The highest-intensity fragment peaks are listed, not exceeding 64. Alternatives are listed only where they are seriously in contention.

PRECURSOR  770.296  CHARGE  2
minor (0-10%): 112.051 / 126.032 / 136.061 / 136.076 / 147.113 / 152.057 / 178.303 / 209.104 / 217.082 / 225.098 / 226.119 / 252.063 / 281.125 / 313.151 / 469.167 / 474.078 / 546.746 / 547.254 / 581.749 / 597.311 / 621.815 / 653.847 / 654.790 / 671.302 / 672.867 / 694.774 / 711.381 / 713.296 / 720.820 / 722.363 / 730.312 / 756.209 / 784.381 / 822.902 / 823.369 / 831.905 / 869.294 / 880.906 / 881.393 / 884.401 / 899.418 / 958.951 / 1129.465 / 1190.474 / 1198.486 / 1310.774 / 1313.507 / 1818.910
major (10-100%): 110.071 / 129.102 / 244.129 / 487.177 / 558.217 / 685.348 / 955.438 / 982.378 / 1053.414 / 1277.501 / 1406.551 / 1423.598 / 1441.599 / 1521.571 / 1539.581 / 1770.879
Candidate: KDS(+79.97)DDDLIAHSED 0.99
Explained intensity: 52%
Backbone bonds with an ion: 10 of 12
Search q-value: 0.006
Neutral mass: 1538.577 Da
Cleavage: one end was not made by the enzyme
Order not shown by the fragments: K1-D2
What each peak is:
1539.581: p
558.217: y5
1053.414: b9
487.177: y4
955.438: b9-H3PO4
1277.501: b11
110.071: immonium H
1406.551: b12
982.378: b8
244.129: b2
884.401: b8-H3PO4
671.302: y6
784.381: y7
1190.474: b10
1198.486: y11-H3PO4
1313.507: y12-H3PO4
654.790: b12-H3PO4(2+)
881.393: y8-H2O
869.294: b7
756.209: b6
313.151: b3-H3PO4
1129.465: y10
694.774: b12-H2O(2+)
226.119: b2-H2O
469.167: y4-H2O
899.418: y8

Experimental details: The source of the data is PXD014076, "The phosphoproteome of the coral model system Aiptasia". Taxonomy: Exaiptasia diaphana. Conditions of this sample: material: whole anemones; extract: TiO2 phosphopeptide enrichment after high pH fractionation. The protein sample was treated with trypsin for digestion. These are deconvoluted peaks, so an ion of higher charge, the precursor included, can appear at its 1+ m/z.